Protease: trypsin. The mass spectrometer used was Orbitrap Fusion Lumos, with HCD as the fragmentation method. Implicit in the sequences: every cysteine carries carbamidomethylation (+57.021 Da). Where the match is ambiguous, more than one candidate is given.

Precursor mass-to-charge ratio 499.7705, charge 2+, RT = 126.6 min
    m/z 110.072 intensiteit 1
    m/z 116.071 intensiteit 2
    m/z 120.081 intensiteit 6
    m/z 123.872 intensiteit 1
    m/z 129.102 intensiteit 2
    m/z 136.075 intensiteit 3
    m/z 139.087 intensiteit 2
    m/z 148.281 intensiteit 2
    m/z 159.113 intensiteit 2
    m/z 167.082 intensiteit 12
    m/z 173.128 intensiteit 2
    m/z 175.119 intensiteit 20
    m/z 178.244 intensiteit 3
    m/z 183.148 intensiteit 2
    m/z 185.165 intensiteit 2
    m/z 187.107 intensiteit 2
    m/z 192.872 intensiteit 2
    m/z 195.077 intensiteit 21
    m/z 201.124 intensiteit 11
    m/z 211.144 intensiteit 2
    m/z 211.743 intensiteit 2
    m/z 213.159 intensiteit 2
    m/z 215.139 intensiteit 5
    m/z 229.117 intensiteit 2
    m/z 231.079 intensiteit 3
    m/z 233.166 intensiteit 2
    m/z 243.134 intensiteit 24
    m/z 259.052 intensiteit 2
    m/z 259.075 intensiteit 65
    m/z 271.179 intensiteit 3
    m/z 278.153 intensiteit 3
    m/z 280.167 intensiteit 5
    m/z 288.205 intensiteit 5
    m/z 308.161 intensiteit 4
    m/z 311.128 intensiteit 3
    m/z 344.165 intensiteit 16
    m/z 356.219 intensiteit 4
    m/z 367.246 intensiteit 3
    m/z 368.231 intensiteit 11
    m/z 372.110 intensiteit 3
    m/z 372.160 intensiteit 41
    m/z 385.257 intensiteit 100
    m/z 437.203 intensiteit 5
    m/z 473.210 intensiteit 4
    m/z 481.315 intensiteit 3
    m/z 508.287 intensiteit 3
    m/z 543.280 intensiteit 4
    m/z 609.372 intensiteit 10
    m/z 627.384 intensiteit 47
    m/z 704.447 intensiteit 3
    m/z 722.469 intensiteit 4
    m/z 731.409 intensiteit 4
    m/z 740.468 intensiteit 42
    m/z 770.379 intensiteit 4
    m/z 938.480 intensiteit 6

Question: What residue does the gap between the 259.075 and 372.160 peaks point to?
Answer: The gap amounts to 113.085; the matching residue is leucine or isoleucine (L/I) at residue mass 113.084.

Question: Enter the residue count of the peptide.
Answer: 8 amino acid residues.

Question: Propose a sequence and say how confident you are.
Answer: [Gln->pyro-Glu]-QM[Oxidation]LELPLR, 99%

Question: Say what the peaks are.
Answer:
mz,ion
175.119,y1
183.148,int(LP-CO)
195.077,b2-CH4SO
211.144,int(LP)
215.139,int(LE-CO)
231.079,a2
243.134,int(LE)
259.075,b2
271.179,y2-NH3
288.205,y2
308.161,b3-CH4SO
344.165,a3
356.219,int(LEL)
367.246,y3-H2O
368.231,y3-NH3
372.160,b3
385.257,y3
437.203,b4-CH4SO
481.315,y4-NH3
609.372,y5-H2O
627.384,y5
740.468,y6